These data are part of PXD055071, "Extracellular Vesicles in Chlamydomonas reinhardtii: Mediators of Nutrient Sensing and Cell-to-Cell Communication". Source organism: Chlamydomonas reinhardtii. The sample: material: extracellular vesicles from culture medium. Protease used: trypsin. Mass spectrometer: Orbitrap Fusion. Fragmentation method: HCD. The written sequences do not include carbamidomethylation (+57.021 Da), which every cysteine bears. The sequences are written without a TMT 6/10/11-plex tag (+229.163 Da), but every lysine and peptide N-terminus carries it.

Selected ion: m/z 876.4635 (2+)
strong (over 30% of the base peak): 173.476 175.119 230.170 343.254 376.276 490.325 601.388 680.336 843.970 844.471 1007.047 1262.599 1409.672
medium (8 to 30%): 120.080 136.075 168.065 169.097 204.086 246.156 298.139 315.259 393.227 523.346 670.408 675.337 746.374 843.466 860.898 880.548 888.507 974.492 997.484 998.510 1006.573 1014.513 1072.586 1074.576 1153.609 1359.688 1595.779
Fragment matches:
175.119  y1 +R
246.156  y2 +A
393.227  y3 +F
680.336  y6 +SAE
1262.599  y11
1409.672  y12 +F
343.254  b1 +L
490.325  b2 +F
1072.586  b7
1359.688  b10 +SAE
315.259  a1
120.080  immonium F
230.170  cleaved tag
Leading candidate: LFPQLEDSAEFAR (almost certain)
Modified residues: only the fixed ones
Matched intensity: 45%
Backbone bonds with an ion: 6 of 12
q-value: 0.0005
Source protein: Divinyl chlorophyllide a 8-vinyl-reductase, chloroplastic (CHLRE_01g042800v5, A8HMQ3)
Protein positions: 344-356
Protein's organism: Chlamydomonas reinhardtii
Observed mass: 1750.912 Da